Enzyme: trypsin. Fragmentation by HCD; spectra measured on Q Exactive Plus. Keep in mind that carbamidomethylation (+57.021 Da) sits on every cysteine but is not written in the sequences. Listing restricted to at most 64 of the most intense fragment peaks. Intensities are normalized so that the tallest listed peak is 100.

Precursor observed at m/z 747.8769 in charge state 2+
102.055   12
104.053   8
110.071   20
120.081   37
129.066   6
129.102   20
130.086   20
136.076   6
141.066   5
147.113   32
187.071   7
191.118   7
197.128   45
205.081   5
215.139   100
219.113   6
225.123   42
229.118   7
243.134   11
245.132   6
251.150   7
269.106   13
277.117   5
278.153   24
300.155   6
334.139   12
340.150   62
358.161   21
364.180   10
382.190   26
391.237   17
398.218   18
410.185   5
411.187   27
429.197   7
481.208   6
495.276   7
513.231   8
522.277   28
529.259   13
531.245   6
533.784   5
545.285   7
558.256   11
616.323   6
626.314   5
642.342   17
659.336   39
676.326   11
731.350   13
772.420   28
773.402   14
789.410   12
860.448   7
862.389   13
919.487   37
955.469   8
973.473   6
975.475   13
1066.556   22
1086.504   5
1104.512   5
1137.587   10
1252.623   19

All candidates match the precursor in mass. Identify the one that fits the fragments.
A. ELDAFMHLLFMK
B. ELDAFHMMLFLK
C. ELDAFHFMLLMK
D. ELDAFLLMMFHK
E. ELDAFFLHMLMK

Answer: E

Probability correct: 99%
Peak annotations:
- 102.055: a1
- 104.053: immonium M
- 110.071: immonium H
- 120.081: immonium F
- 129.102: y1-H2O
- 130.086: y1-NH3
- 147.113: y1
- 187.071: int DA
- 191.118: int AF-CO
- 215.139: a2
- 219.113: int AF
- 225.123: b2-H2O
- 229.118: int LD
- 243.134: b2
- 245.132: int ML
- 251.150: int LH
- 269.106: int HM
- 278.153: y2
- 300.155: int LDA
- 334.139: int DAF
- 340.150: b3-H2O
- 358.161: b3
- 382.190: int LHM
- 391.237: y3
- 398.218: int FLH
- 411.187: b4-H2O
- 429.197: b4
- 481.208: int DAFF
- 495.276: int LHML
- 513.231: int HMLM
- 522.277: y4
- 529.259: int FLHM
- 533.784: y8(2+)
- 545.285: int FFLH
- 558.256: b5-H2O
- 659.336: y5
- 772.420: y6
- 919.487: y7
- 955.469: b8-H2O
- 973.473: b8
- 1066.556: y8
- 1086.504: b9-H2O
- 1104.512: b9
- 1137.587: y9
- 1252.623: y10